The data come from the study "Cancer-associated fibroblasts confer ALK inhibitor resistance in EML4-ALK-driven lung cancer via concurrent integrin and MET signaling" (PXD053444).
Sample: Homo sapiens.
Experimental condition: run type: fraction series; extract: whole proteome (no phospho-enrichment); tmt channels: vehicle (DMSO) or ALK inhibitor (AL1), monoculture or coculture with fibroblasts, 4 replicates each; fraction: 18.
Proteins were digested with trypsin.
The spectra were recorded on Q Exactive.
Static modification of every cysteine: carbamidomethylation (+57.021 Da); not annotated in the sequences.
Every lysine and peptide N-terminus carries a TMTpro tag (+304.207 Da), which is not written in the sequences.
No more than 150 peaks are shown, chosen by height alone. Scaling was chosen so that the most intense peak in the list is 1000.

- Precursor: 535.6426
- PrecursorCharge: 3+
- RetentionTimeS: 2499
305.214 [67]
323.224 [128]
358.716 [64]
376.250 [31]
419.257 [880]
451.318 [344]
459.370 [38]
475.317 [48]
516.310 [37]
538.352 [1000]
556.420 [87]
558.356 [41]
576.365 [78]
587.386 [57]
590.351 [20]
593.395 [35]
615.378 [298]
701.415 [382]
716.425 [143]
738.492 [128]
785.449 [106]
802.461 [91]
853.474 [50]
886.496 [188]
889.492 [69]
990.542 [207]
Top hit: NPVTSTYSK 0.99
Formula: C59[13C]14H119N13[15N]4O22 | Matched intensity: 84% | Bond coverage: 8 of 8 | Protein's organism: Homo sapiens | Precursor neutral mass: 1603.906 Da | Residues the ladder does not order: none
What each peak is: y2 538.352, b1 419.257, y3 701.415, y1 451.318, b3 615.378, y6 990.542, b6-H2O 886.496, b4 716.425, b5-H2O 785.449, y4 802.461, y5 889.492, tag ion 305.214, a3 587.386, b2 516.310